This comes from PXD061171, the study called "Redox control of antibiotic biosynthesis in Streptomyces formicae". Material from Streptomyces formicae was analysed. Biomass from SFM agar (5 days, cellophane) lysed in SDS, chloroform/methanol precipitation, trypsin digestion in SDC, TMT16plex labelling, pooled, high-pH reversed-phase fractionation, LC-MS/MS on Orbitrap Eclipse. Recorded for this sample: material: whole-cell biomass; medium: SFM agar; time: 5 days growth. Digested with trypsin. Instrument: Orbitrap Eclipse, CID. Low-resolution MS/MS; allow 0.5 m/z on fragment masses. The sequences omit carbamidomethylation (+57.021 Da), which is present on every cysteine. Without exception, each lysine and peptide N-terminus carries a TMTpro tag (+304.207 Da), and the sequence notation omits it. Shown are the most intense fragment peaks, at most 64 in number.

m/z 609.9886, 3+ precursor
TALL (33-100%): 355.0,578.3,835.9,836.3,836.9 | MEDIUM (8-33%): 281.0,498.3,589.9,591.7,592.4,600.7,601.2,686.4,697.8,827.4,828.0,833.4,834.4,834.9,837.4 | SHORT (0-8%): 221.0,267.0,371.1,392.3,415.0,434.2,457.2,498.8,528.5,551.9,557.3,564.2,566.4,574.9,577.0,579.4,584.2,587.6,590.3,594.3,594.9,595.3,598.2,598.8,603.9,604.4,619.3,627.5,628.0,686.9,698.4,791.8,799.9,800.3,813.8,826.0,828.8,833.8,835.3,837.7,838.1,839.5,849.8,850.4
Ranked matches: {"EANGYRPAAHPNAR": 0.90}
Formula: C72[13C]7H123N25[15N]2O23 | Explained intensity: 13% | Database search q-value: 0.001 | Protein's organism: Streptomyces formicae | Observed mass: 1826.944 Da
Fragment assignments:
457.2	y4
594.3	y5
833.4	y8
697.8	y13 2+
434.2	b1
619.3	b3
839.5	b5
498.3	b6 2+
686.4	b10 2+
827.4	b13 2+
601.2	b3-H2O